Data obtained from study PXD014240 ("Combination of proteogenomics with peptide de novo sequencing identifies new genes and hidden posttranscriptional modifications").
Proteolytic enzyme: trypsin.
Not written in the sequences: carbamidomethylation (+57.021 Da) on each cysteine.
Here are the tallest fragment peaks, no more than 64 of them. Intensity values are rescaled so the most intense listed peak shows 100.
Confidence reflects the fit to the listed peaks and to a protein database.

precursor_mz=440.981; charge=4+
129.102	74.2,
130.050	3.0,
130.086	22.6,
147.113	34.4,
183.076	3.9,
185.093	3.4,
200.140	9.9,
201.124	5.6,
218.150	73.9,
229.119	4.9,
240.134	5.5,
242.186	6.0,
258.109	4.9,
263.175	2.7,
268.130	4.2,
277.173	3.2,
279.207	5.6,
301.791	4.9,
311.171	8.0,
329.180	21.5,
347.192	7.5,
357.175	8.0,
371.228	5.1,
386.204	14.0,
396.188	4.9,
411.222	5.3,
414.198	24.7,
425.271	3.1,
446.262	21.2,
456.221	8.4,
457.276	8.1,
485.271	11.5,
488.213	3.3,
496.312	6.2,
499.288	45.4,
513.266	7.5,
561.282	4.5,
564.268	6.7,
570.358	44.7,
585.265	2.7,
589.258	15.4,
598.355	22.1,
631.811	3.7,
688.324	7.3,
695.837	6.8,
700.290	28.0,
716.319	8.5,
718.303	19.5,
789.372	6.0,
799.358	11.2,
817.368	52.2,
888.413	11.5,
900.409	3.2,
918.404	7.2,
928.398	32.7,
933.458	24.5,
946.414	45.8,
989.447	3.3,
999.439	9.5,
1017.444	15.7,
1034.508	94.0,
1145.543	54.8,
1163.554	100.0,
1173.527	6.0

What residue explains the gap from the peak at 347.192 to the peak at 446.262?
The spacing comes out at 99.070. That corresponds to valine (V), residue mass 99.068.

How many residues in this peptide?
Number of residues: 16.

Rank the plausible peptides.
LKEAGVETSREDVEAK (near certain)

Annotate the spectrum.
147.113	y1
218.150	y2
347.192	y3
446.262	y4
561.282	y5
933.458	y8
1034.508	y9
1163.554	y10
631.811	y11(2+)
695.837	y13(2+)
242.186	b2
371.228	b3
499.288	b5
598.355	b6
129.102	y1-H2O
130.086	y1-NH3
200.140	y2-H2O
201.124	y2-NH3
329.180	y3-H2O
1145.543	y10-H2O
570.358	a6
229.119	internal VE
258.109	internal EAG
357.175	internal EAGV
386.204	internal KEAG